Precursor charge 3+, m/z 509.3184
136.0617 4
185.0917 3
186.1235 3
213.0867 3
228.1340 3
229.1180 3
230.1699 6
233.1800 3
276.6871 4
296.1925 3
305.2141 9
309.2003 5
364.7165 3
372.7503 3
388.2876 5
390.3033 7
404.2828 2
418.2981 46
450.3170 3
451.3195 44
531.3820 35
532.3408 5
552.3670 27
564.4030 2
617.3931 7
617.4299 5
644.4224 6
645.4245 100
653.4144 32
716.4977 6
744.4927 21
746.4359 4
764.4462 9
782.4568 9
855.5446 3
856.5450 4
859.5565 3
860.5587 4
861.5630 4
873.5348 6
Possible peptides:
  [+304.2071]-LINVETTK[+304.2071] (high, 99%)
Modifications: a TMTpro tag on the N-terminus and a TMTpro tag on K8; Monoisotopic mass: 1524.9372 Da; Error: -2.5 ppm; Matched intensity: 81%; Bond coverage: 7 of 7; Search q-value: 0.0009; Source protein: Protein disulfide-isomerase A2 (Pdia2, D3Z6P0); Residues: 341-348; Observed mass: 1524.933 Da; Order not fixed by the main ion series: none
Peak annotations:
136.0617 4 none
185.0917 3 none
186.1235 3 none
213.0867 3 none
228.1340 3 int IN
229.1180 3 int VE
230.1699 6 none
233.1800 3 none
276.6871 4 y2++
296.1925 3 none
305.2141 9 whole tag
309.2003 5 none
364.7165 3 none
372.7503 3 none
388.2876 5 none
390.3033 7 a1
404.2828 2 none
418.2981 46 b1
450.3170 3 none
451.3195 44 y1
531.3820 35 b2
532.3408 5 none
552.3670 27 y2
564.4030 2 none
617.3931 7 none
617.4299 5 a3
644.4224 6 none
645.4245 100 b3
653.4144 32 y3
716.4977 6 a4
744.4927 21 b4
746.4359 4 none
764.4462 9 y4-H2O
782.4568 9 y4
855.5446 3 none
856.5450 4 none
859.5565 3 none
860.5587 4 none
861.5630 4 none
873.5348 6 b5

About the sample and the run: Sample organism: Mus musculus. Mouse pancreas tissue from a KRAS G12D PanIN model was analysed to study the role of BCKDK and BCKDH complex loss in pancreatic neoplasia. Phosphopeptides were enriched and quantified with TMT 16-plex labelling. The sample: material: pancreas tissue; extract: phosphopeptide enrichment (Fe-NTA). Protease for the digest: trypsin. Fragmentation was carried out by HCD, with Orbitrap Fusion Lumos as the instrument.